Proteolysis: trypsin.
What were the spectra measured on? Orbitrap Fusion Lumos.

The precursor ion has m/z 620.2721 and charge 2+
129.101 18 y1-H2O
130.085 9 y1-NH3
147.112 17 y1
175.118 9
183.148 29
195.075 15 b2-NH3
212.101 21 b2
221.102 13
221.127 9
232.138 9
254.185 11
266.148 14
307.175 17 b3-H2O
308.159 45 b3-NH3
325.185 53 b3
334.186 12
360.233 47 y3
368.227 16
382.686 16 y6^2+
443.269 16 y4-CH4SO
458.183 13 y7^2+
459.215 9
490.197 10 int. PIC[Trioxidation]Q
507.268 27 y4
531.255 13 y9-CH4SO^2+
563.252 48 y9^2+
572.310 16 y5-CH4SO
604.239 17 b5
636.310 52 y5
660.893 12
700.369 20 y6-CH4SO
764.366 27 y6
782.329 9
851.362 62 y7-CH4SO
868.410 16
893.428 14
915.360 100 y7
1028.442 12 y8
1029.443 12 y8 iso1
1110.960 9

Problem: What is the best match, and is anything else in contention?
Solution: NPIC[Trioxidation]QEM[Oxidation]GRK
Posterior probability: 90%

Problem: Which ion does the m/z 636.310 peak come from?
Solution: The peak at m/z 636.310 is the ion y5, which here means the last 5 residues (EMGRK), charge 1+.

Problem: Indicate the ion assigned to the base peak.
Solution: What appears at m/z 915.360 is y7, namely the last 7 residues (CQEMGRK), charge 1+.